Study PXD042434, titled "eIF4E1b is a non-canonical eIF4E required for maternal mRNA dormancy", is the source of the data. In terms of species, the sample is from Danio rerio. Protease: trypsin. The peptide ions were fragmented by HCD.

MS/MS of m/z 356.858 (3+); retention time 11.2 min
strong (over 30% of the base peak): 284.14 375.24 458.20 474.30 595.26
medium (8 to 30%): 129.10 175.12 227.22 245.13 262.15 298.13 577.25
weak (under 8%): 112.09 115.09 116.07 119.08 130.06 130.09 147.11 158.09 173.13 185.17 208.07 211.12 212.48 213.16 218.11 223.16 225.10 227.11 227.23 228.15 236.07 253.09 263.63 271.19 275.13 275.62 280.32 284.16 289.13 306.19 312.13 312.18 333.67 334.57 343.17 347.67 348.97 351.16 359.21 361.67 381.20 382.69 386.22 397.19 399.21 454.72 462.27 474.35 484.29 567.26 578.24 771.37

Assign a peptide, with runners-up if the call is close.
#1 ARDDHVISR: 0.99

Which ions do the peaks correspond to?
imm. R-17 at 112.09 | y1-17 at 158.09 | y1 at 175.12 | VI-28 internal at 185.17 | b2-17 at 211.12 | VI internal at 213.16 | DH-28 internal at 225.10 | b2 at 228.15 | y2-17 at 245.13 | DH internal at 253.09 | y2 at 262.15 | b5-18^2 at 289.13 | b5^2 at 298.13 | y5^2 at 306.19 | b3 at 343.17 | b6^2 at 347.67 | y3 at 375.24 | b4 at 458.20 | y4 at 474.30 | a5 at 567.26 | b5-18 at 577.25 | b5 at 595.26

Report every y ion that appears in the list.
y1, y2, y3, y4 and y5.

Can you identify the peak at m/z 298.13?
The annotation at m/z 298.13 is b5^2, which stands for the first 5 residues (ARDDH), charge 2+.